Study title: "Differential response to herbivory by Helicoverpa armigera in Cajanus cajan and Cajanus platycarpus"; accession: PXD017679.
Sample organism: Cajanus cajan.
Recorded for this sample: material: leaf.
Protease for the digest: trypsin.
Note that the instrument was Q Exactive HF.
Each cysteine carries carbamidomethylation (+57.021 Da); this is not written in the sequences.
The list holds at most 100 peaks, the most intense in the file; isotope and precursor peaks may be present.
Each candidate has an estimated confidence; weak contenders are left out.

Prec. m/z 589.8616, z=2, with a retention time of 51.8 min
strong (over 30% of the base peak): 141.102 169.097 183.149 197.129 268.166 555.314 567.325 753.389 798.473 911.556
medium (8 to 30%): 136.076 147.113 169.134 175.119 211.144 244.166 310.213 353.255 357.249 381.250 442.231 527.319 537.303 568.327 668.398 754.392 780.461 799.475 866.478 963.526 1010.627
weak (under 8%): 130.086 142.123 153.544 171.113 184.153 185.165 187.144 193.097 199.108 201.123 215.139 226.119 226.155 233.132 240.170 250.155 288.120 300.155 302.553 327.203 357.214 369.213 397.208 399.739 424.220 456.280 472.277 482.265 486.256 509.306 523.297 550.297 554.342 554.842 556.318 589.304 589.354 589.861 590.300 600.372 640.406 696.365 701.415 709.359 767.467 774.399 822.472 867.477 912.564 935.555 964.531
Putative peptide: APVLVLPDLNK [high, 95%]
Modified residues: none; Molecular formula: C55H95N13O15; Calculated monoisotopic mass: 1177.7071 Da; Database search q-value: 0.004; Protein's organism: Cajanus cajan; Measured neutral mass: 1177.709 Da; Stretches of unproven order: V5-N10
Assigned peaks: 130.086 is y1-NH3, 141.102 is a2, 147.113 is y1, 169.097 is b2, 240.170 is a3, 250.155 is b3-H2O, 268.166 is b3, 310.213 is internal PVL, 353.255 is a4, 357.214 is y3-NH3, 381.250 is b4, 399.739 is y7(2+), 456.280 is y8(2+), 554.342 is y10(2+), 554.842 is y10(2+) isotope, 589.861 is p(2+), 780.461 is y7-H2O, 798.473 is y7, 799.475 is y7 isotope, 911.556 is y8, 912.564 is y8 isotope, 1010.627 is y9